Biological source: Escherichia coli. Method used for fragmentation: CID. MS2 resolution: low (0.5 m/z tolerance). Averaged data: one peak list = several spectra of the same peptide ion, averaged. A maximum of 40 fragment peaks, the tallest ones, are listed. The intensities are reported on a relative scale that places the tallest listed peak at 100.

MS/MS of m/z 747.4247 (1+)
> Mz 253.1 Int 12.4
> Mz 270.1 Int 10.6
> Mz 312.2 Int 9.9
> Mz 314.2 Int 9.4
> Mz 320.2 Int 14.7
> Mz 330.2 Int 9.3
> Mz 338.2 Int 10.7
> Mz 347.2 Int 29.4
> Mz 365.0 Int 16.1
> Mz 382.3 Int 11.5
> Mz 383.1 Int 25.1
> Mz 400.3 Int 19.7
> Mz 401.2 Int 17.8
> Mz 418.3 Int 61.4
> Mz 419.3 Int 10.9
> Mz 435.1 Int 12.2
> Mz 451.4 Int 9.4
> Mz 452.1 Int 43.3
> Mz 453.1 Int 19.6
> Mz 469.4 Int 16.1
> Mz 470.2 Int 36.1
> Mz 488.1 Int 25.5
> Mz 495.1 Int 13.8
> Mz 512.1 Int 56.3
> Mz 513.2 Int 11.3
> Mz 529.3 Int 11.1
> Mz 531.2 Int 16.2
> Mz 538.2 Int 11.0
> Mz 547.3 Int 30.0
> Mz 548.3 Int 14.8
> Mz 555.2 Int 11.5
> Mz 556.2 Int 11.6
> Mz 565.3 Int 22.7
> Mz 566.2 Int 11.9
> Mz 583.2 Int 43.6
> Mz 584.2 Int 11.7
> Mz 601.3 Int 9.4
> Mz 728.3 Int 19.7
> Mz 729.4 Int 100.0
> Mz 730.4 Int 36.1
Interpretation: SLEASIK, probability 99%
Modified residues: none | Matched intensity: 43% | Protein match: NADH-quinone oxidoreductase subunit N (nuoN, P0AFF0) | Species: Escherichia coli | Residues whose order the peaks leave open: S1-L2, S5-I6
Annotated peaks: {"330.2": "b3 or y3-17", "347.2": "y3", "383.1": "b4-18", "418.3": "y4", "419.3": "y4 iso1", "470.2": "b5-18", "529.3": "y5-18", "547.3": "y5", "583.2": "b6-18", "584.2": "b6-18 iso1", "601.3": "b6", "729.4": "precursor-18"}